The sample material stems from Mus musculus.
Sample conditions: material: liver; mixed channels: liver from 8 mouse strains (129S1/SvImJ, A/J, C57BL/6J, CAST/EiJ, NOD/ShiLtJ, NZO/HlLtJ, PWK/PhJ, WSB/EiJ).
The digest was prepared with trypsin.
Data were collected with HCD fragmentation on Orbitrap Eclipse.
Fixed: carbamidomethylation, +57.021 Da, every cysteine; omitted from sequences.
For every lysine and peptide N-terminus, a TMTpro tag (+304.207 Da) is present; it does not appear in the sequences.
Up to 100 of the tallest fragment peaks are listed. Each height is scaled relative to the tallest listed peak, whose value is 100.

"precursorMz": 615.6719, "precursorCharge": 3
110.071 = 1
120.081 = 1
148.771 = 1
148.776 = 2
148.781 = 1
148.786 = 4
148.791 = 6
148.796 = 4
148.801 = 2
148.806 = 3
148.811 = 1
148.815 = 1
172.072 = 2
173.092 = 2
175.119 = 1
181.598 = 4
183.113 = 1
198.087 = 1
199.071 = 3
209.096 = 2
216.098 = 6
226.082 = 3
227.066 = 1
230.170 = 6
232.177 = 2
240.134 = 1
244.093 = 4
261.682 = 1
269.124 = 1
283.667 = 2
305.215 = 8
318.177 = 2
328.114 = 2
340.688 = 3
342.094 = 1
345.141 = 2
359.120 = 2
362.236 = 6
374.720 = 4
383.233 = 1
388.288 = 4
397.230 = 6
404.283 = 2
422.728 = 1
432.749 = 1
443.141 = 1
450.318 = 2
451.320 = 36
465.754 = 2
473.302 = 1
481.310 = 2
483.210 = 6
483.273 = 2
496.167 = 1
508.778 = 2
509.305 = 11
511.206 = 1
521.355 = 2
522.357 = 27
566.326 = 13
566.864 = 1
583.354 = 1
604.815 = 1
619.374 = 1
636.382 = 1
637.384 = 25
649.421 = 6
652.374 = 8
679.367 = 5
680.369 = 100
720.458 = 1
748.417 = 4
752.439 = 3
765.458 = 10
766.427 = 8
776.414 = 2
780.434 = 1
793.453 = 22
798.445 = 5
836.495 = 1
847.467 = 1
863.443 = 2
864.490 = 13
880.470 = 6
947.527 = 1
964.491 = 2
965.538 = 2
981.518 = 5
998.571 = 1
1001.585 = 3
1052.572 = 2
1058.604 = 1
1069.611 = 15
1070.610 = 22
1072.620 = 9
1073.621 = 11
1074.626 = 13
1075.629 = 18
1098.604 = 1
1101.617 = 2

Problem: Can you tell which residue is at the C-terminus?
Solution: Lysine, i.e. K.

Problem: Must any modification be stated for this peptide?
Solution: No modification to report.

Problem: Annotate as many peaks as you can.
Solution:
y1	451.320
y2	522.357
y2(2+)	261.682
y3	637.384
y4	766.427
y5	880.470
y6	981.518
b1	362.236
b2	509.305
b3	566.326
b4	680.369
b5	793.453
b6	864.490
b7	965.538
y3-H2O	619.374
y4-H2O	748.417
y5-NH3	863.443
y6-NH3	964.491
b6-NH3	847.467
b7-H2O	947.527
a2	481.310
a4	652.374
a5	765.458
a6	836.495
internal GN	172.072
internal AT	173.092
internal TN-H2O	198.087
internal TN	216.098
internal NE-H2O	226.082
internal NE	244.093
internal TNE	345.141
internal NED	359.120
imm(F)	120.081
intact tag	305.215

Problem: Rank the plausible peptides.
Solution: {"GFGNIATNEDAK": 0.99}

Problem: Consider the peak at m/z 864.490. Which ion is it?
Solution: m/z 864.490 represents b6, namely the first 6 residues (GFGNIA), charge 1+.

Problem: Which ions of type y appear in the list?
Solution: y1, y2, y3, y4, y5 and y6.